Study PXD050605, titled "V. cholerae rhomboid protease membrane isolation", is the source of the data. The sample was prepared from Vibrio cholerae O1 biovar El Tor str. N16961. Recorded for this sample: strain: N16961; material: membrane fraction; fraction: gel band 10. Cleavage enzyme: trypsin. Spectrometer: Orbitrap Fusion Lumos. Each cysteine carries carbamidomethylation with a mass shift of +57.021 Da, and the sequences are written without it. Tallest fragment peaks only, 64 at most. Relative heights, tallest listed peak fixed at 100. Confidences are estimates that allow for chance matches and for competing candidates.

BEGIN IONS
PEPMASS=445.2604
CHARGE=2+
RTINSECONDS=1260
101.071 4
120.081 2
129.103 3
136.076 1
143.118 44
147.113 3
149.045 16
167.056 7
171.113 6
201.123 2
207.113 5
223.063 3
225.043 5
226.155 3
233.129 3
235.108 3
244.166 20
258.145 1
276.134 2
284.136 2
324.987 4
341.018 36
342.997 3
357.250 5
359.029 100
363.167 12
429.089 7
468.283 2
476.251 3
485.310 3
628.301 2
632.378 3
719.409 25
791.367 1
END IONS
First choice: GISFQLPK (0.99)
Modified residues: none
Molecular formula: C42H68N10O11
Explained intensity: 41%
Cleavages seen: 6 of 7
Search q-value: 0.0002
Organism: Vibrio cholerae
Observed mass: 888.506 Da
Residues whose order the peaks leave open: G1-I2
Interpreted peaks: 147.113 = y1, 244.166 = y2, 357.250 = y3, 485.310 = y4, 632.378 = y5, 719.409 = y6, 171.113 = b2, 258.145 = b3, 129.103 = y1-H2O, 226.155 = y2-H2O, 468.283 = y4-NH3, 143.118 = a2, 363.167 = internal SFQ, 476.251 = internal ISFQ, 101.071 = immonium Q, 120.081 = immonium F